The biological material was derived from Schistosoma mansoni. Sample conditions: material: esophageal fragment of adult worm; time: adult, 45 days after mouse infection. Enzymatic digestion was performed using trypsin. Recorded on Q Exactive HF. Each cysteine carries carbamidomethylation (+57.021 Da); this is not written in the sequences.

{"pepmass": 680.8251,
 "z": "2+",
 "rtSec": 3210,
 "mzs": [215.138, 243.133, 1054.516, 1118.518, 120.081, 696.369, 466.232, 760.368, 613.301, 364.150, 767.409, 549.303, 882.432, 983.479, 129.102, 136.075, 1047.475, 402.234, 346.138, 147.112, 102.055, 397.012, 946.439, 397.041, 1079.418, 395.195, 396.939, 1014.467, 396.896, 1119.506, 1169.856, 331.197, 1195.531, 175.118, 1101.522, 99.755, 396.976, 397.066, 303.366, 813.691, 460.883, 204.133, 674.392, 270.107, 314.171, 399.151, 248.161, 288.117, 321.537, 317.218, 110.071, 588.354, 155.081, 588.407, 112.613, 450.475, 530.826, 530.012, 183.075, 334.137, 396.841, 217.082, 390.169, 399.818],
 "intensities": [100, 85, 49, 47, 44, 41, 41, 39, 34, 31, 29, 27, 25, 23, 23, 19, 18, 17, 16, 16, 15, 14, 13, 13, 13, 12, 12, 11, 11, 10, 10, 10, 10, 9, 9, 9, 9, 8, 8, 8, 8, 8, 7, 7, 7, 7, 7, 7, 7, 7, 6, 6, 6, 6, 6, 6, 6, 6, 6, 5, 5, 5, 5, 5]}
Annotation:
  147.112 y1 +K
  248.161 y2 +T
  395.195 y3 +M[+15.9949]
  466.232 y4 +A
  613.301 y5 +F
  760.368 y6 +F
  946.439 y8 +DA
  1047.475 y9 +T
  1118.518 y10 +A
  243.133 b2 +IE
  314.171 b3 +A
  129.102 y1-H2O
  331.197 y3-CH4SO
  402.234 y4-CH4SO
  549.303 y5-CH4SO
  696.369 y6-CH4SO
  767.409 y7-CH4SO
  882.432 y8-CH4SO
  983.479 y9-CH4SO
  1054.516 y10-CH4SO
  215.138 a2
  217.082 internal TD
  270.107 internal ATD-H2O
  288.117 internal ATD
  334.137 internal DAF
  102.055 imm(E)
  120.081 imm(F)
Best candidate: IEATDAFFAM[+15.9949]TK
Confidence: almost certain, 99%
PTMs: oxidation on M10
Formula: C61H93N13O20S
Mass error: -1.8 ppm
Explained intensity: 69%
Backbone bonds with an ion: 9 of 11
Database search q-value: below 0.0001
From protein: Coatomer subunit gamma (G4V6J3)
Order not fixed by the main ion series: I1-E2, D5-A6